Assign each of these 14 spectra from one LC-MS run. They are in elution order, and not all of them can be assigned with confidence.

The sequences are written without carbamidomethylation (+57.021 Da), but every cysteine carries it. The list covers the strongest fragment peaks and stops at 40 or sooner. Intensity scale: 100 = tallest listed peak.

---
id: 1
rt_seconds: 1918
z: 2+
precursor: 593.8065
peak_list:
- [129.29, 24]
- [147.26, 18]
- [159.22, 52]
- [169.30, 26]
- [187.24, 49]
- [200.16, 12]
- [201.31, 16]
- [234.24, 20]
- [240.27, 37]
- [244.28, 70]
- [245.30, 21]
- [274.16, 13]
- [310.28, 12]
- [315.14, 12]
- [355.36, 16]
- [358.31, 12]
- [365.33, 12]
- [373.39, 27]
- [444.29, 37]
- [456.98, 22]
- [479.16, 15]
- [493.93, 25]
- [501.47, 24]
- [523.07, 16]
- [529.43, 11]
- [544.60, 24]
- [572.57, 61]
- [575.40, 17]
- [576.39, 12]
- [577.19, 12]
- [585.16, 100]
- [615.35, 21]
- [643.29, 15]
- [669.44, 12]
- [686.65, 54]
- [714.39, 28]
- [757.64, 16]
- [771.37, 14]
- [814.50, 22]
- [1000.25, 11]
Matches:
1. VSADGAAK(carb)AEPK: strong
Monoisotopic mass: 1185.5990 Da; Backbone bonds with an ion: 8 of 11; Observed mass: 1185.598 Da
Explained peaks: y1 at 147.26, y2 at 244.28, y4 at 444.29, y5 at 615.35, y6 at 686.65, y7 at 757.64, y11^2 at 544.60, b2 at 187.24, b6 at 501.47, b7 at 572.57, y1-H2O at 129.29, y6-NH3 at 669.44, b2-H2O at 169.30, b3-H2O at 240.27, a2 at 159.22, b4-H2O or y3-H2O at 355.36, y3 or b4 at 373.39, y8 or b9 at 814.50, p-H2O^2 at 585.16

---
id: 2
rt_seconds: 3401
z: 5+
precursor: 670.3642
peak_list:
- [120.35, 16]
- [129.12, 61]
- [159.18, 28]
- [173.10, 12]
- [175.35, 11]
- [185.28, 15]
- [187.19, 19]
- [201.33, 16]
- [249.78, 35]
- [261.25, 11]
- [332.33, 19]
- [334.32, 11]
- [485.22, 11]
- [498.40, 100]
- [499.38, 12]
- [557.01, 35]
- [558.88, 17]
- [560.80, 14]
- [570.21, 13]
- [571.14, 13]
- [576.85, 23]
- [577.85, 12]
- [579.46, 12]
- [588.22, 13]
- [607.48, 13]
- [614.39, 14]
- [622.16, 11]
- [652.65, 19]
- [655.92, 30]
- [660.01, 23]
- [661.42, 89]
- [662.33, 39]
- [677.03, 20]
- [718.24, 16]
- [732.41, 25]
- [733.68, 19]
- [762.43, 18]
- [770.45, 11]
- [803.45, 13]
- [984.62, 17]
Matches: none found
Observed mass: 3346.785 Da

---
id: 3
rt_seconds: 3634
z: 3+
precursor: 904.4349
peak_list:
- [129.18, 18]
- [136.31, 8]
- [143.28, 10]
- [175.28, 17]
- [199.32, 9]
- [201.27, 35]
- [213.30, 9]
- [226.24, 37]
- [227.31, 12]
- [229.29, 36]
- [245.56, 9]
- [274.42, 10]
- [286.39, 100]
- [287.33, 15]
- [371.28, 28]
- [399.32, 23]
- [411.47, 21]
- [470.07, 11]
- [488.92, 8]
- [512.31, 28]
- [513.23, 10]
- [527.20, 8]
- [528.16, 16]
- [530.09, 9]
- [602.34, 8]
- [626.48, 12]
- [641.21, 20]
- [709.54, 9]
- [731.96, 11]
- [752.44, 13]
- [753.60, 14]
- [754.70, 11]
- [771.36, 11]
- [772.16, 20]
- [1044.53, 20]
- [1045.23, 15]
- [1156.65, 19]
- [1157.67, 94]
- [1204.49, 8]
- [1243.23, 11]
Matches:
1. DLGIPKPFGPQVEEECCLETHVR selected as M+1: weak
2. DLGIPKPFGPQ(deam)VEEECCLETHVR: very weak
Either deamidation, or the instrument picked a heavier isotope.
Observed mass: 2710.283 Da (M+1 peak)
Explained peaks, assuming the first: y1 at 175.28, y2 at 274.42, y3 at 411.47, y4 at 512.31, y9^2 at 602.34, y19^2 at 1156.65, b2 at 229.29, b3 at 286.39, b4 at 399.32, a2 at 201.27, a4 at 371.28, y4 13C at 513.23

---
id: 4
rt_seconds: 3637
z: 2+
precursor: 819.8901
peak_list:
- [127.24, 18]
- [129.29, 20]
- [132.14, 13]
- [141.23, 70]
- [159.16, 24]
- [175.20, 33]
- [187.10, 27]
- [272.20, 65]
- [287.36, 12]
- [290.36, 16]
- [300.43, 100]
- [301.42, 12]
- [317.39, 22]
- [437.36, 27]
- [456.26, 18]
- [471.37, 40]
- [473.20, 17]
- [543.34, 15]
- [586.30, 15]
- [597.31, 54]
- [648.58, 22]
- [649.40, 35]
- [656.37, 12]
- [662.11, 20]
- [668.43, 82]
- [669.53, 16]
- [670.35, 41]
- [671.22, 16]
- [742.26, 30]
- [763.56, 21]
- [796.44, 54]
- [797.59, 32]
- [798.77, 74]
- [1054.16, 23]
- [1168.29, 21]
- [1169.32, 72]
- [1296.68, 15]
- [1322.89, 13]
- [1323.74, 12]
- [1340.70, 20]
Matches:
1. LWK(carb)DSGIQACFDR: strong
Monoisotopic mass: 1637.7620 Da; Backbone bonds with an ion: 10 of 12; Observed mass: 1637.766 Da
Explained peaks: y1 at 175.20, y2 at 290.36, y3 at 437.36, y4 at 597.31, y5 at 668.43, y6 at 796.44, y11^2 at 670.35, y12^2 at 763.56, b2 at 300.43, b3 at 471.37, b4 at 586.30, b5-NH3 at 656.37, a2 at 272.20, imm. W at 159.16, y5 13C at 669.53, y6 13C at 797.59

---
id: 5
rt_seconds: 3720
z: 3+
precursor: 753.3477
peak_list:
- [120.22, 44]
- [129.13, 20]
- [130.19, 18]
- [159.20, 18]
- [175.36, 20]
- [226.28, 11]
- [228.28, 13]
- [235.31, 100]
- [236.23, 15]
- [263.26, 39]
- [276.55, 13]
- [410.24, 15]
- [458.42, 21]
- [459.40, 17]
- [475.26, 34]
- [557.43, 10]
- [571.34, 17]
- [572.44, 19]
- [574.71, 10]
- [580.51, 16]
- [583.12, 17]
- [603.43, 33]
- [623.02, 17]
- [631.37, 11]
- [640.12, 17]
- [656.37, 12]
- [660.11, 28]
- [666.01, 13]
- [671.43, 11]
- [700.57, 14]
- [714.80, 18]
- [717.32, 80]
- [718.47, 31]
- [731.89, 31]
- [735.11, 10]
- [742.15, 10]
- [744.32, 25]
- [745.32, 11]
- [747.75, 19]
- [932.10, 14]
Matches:
1. DFFSM(ox)KPEWEN(deam)LNQSNVR: weak
2. DFFSM(ox)KPEWENLNQSNVR selected as M+1: very weak
Observed mass: 2257.021 Da
Explained peaks, assuming the first: y1 at 175.36, y4 at 475.26, y5 at 603.43, y6 at 717.32, b2 at 263.26, b3 at 410.24, b11^2 at 714.80, y12-H2O^2 at 735.11, a2 at 235.31, y12^2 or a6 at 744.32, p-H2O^3 at 747.75, imm. F at 120.22, imm. W at 159.20, y6 13C at 718.47

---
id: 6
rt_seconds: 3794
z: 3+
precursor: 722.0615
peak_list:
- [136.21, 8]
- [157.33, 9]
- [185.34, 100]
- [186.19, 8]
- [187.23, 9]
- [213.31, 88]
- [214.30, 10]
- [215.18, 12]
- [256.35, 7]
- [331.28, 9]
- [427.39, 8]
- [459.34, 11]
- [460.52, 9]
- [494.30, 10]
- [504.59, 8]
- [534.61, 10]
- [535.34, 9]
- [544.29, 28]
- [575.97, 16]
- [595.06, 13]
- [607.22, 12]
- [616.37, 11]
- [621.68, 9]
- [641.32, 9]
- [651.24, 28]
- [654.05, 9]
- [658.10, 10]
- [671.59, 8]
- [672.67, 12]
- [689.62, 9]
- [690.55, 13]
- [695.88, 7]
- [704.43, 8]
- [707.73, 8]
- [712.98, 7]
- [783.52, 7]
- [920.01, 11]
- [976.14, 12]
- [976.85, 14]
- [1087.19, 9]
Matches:
1. IVITGDADIDHDQVLVQAIK selected as M+1: moderate
Observed mass: 2163.163 Da (M+1 peak)
Explained peaks: y3 at 331.28, y4 at 459.34, y6 at 671.59, y18^2 at 976.14, y18^3 at 651.24, b2 at 213.31, b4 at 427.39, a2 at 185.34, b11^2 or y10^2 at 575.97

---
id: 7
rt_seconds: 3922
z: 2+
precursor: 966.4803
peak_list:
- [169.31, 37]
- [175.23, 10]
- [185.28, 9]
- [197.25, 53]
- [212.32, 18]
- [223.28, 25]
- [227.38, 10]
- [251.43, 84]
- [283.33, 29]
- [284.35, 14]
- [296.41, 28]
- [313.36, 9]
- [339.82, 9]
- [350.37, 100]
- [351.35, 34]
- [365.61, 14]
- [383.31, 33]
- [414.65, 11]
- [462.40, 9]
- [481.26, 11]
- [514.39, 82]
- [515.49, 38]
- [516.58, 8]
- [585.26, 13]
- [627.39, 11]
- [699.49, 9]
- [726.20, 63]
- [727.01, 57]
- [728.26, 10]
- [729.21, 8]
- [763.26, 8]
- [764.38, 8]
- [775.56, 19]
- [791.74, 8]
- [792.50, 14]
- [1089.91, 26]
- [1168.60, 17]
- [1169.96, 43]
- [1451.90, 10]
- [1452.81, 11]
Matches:
1. SYVMPN(deam)APVDETIPLER: weak
2. SYVMPNAPVDETIPLER selected as M+1: very weak
Either deamidation, or the instrument picked a heavier isotope.
Observed mass: 1930.946 Da
Explained peaks, assuming the first: y1 at 175.23, y4 at 514.39, y5 at 627.39, y6 at 728.26, y10 at 1168.60, y10^2 at 585.26, y13 at 1451.90, y13^2 at 726.20, b2 at 251.43, b3 at 350.37, b4 at 481.26, a2 at 223.28, b3 13C at 351.35, y4 13C at 515.49, y13 13C at 1452.81

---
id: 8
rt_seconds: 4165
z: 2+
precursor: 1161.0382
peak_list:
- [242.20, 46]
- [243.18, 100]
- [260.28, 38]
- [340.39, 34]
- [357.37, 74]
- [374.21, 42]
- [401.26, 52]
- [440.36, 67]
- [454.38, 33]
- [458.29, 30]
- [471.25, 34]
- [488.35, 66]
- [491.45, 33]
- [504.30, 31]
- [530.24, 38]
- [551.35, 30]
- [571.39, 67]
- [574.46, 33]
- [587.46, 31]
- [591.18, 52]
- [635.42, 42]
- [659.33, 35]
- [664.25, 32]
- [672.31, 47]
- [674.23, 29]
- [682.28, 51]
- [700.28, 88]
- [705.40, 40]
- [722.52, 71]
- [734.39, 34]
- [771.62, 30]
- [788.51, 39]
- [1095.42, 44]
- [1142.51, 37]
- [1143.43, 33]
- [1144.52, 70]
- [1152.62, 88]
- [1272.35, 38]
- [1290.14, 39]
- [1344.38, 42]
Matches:
1. LGPTSDEFGQQPSGPTSFNNQI: strong
Monoisotopic mass: 2320.0608 Da; Backbone bonds with an ion: 7 of 21; Observed mass: 2320.062 Da
Explained peaks: y2 at 260.28, y3 at 374.21, y4 at 488.35, y5 at 635.42, y6 at 722.52, b6 at 571.39, b7 at 700.28, y2-H2O at 242.20

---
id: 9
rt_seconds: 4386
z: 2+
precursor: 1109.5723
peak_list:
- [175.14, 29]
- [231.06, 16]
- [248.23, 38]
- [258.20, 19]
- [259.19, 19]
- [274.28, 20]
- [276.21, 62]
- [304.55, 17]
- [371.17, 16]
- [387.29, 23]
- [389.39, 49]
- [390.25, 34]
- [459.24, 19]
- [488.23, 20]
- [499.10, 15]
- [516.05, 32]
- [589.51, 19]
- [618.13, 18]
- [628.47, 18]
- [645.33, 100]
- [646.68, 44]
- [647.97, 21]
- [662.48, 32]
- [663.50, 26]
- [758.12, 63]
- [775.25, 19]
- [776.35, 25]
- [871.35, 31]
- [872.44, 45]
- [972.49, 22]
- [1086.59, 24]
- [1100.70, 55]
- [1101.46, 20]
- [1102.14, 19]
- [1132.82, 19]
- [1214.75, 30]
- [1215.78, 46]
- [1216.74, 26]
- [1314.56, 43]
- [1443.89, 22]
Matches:
1. QFLSGELEVELTPQ(deam)GTLAER: moderate
2. QFLSGELEVELTPQGTLAER selected as M+1: very weak
Observed mass: 2217.130 Da
Explained peaks, assuming the first: y1 at 175.14, y2 at 304.55, y4 at 488.23, y5 at 589.51, y6 at 646.68, y8 at 872.44, y10 at 1086.59, y11 at 1215.78, y12 at 1314.56, y18^2 at 972.49, b2 at 276.21, b3 at 389.39, b6 at 662.48, b10 at 1132.82, y6-H2O at 628.47, b2-H2O at 258.20, b3-H2O at 371.17, b4-NH3 at 459.24, b6-NH3 at 645.33, a2 at 248.23, y7 or b7 at 775.25, y13 or b13 at 1443.89, p-H2O^2 at 1100.70, y11 13C at 1216.74

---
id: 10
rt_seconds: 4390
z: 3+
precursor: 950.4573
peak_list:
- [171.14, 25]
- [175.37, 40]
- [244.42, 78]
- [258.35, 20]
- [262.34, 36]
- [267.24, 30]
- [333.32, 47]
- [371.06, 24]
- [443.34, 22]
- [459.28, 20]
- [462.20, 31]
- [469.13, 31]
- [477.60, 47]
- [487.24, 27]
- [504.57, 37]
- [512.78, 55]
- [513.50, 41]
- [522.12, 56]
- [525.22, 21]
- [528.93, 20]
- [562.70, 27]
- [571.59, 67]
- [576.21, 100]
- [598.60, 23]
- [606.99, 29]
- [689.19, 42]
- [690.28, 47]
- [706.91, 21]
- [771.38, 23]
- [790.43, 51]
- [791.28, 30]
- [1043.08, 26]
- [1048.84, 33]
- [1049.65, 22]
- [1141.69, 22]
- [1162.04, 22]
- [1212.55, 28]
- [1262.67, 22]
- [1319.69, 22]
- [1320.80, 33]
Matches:
1. EHGYLGNLSAVASTEGTIEETLNEASR selected as M+1: strong
Monoisotopic mass: 2847.3523 Da; Backbone bonds with an ion: 16 of 26; Observed mass: 2848.350 Da (M+1 peak)
Explained peaks: y1 at 175.37, y2 at 262.34, y3 at 333.32, y4 at 462.20, y5 at 576.21, y6 at 689.19, y7 at 790.43, y9^2 at 525.22, y11 at 1262.67, y12 at 1319.69, b2 at 267.24, b4 at 487.24, b4^2 at 244.42, b7 at 771.38, b10^2 at 522.12, b11 at 1141.69, b11^2 at 571.59, b12 at 1212.55, b12^2 at 606.99, b4-H2O at 469.13, a4 at 459.28, y7 13C at 791.28

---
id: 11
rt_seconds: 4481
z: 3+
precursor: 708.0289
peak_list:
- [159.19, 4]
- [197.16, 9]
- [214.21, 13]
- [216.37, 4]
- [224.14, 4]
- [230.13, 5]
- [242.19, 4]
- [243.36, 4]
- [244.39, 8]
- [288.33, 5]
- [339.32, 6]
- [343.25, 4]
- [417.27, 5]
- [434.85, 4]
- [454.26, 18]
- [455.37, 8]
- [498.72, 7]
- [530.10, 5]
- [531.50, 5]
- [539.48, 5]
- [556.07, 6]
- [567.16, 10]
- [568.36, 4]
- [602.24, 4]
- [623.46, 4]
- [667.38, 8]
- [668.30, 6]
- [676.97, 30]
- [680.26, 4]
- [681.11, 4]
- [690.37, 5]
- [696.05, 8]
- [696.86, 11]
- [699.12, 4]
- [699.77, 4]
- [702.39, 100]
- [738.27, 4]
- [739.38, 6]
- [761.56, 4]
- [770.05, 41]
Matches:
1. QLNDLWDQIEQAHLELR selected as M+1: weak
2. QLNDLWDQIEQ(deam)AHLELR: very weak
3. QLN(deam)DLWDQIEQAHLELR: very weak
4. QLNDLWDQ(deam)IEQAHLELR: very weak
Observed mass: 2121.065 Da (M+1 peak)
Explained peaks, assuming the first: y2 at 288.33, y3 at 417.27, y5 at 667.38, y6 at 738.27, b2 at 242.19, b2-H2O at 224.14, b4-NH3 at 454.26, b5-NH3 at 567.16, a2 at 214.21, imm. W at 159.19

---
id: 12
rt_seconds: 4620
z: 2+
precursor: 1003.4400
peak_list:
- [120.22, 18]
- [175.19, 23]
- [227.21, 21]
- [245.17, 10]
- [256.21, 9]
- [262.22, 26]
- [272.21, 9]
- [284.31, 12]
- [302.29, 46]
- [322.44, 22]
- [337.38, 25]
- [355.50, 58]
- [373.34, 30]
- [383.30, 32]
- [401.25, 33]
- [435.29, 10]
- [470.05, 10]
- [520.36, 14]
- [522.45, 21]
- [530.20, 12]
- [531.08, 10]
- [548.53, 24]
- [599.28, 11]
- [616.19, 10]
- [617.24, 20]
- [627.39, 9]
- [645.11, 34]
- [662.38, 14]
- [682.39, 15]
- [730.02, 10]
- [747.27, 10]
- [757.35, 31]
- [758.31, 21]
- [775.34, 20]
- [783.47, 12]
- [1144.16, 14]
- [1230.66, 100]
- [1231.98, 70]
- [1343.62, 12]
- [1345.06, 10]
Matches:
1. EDGVFNISMDNTCSLFR selected as M+1: weak
2. EDGVFNISMDN(deam)TCSLFR: very weak
Observed mass: 2004.865 Da (M+1 peak)
Explained peaks, assuming the first: y1 at 175.19, y2 at 322.44, y3 at 435.29, y4 at 522.45, y5 at 682.39, y6 at 783.47, y10 at 1230.66, y10^2 at 616.19, y11 at 1343.62, b2 at 245.17, b3 at 302.29, b4 at 401.25, b5 at 548.53, b6 at 662.38, b7 at 775.34, b2-H2O at 227.21, b3-H2O at 284.31, b4-H2O at 383.30, b5-H2O at 530.20, b7-H2O at 757.35, a4 at 373.34, a5 at 520.36, imm. F at 120.22

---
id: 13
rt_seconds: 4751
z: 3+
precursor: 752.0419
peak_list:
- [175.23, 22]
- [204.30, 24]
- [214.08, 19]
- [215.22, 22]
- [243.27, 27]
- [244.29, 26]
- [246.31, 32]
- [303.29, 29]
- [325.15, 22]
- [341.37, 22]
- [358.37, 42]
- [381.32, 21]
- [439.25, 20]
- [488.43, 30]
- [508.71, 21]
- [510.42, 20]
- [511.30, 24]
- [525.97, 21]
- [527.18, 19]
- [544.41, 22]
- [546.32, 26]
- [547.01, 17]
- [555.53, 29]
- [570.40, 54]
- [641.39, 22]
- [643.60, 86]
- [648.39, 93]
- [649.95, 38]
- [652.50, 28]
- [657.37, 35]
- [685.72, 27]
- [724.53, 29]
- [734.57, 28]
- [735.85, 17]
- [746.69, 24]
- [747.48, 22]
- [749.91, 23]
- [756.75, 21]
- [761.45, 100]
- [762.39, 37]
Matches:
1. LEDPDPGVQSAAVNVICELAR selected as M+1: very weak
2. LEDPDPGVQ(deam)SAAVNVICELAR: very weak
3. LEDPDPGVQSAAVN(deam)VICELAR: very weak
Observed mass: 2253.104 Da (M+1 peak)
Explained peaks, assuming the first: y1 at 175.23, y2 at 246.31, y4 at 488.43, y5 at 648.39, y6 at 761.45, y6^2 at 381.32, b2 at 243.27, b3 at 358.37, b5 at 570.40, b7 at 724.53, b11^2 at 555.53, y3-H2O at 341.37, a2 at 215.22, y6 13C at 762.39

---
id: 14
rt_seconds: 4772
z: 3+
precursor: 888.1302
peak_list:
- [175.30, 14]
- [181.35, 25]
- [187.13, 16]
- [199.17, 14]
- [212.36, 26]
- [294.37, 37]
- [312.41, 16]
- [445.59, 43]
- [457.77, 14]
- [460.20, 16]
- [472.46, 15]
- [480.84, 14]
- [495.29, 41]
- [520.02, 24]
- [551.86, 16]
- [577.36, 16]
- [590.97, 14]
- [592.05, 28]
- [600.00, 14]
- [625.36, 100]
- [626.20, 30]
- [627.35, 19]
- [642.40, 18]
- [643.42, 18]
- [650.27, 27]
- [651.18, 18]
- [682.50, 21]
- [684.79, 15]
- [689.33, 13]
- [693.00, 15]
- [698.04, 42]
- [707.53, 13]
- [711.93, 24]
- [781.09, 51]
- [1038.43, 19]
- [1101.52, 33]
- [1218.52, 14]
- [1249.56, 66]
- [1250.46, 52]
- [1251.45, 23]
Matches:
1. FRENVQDVLPTLPNPDDYFLLR selected as M+1: weak
Observed mass: 2661.369 Da (M+1 peak)
Explained peaks: y1 at 175.30, y8 at 1038.43, y8^2 at 520.02, y10 at 1249.56, y10^2 at 625.36, y13^2 at 781.09, b7^2 at 445.59, b9 at 1101.52, b10^2 at 600.00, b11^2 at 650.27, b12-H2O^2 at 698.04, y10 13C at 1250.46

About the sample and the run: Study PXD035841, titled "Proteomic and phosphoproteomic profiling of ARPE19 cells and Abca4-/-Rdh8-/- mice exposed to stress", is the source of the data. Species listed for the study: Homo sapiens and Mus musculus. Recorded for this sample: genotype: Abca4-/-Rdh8-/- double knockout; material: retina. The digesting enzyme was trypsin. Instrument and fragmentation method: Orbitrap Fusion Lumos, HCD. The fragment scans are low resolution (about ±0.5 m/z).